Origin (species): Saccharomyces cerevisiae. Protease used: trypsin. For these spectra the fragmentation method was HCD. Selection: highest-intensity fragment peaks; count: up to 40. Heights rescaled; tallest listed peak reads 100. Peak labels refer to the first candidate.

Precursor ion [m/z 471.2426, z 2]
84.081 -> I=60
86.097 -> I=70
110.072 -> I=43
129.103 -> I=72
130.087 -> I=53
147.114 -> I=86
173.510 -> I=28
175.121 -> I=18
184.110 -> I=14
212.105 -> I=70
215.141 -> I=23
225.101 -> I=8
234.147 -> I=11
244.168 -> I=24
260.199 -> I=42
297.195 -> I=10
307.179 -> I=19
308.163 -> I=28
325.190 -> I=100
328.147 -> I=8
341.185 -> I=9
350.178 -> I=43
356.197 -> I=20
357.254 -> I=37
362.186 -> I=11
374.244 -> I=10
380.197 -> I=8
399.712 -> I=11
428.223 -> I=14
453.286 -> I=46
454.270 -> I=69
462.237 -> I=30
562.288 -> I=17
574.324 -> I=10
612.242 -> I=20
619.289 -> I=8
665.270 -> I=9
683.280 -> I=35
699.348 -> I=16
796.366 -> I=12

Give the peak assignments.
147.114 -> y1, 129.103 -> y1-H2O, 86.097 -> immonium L/I, 84.081 -> immonium K-NH3, 130.087 -> y1-NH3, 350.178 -> y6(2+), 110.072 -> immonium H, 462.237 -> parent-H2O(2+), 215.141 -> a2, 562.288 -> y5, 699.348 -> y6, 234.147 -> y2, 362.186 -> b3-H2O, 619.289 -> b5-H2O, 380.197 -> b3

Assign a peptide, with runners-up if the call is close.
#1 ELHEQASK | confident, 99%

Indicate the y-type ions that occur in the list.
y1, y2, y5 and y6.

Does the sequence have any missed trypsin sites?
Missed sites: 0.

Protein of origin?
Vacuolar protein sorting-associated protein 21 (VPS21, P36017), residues 104 to 111.

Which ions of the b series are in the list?
b3.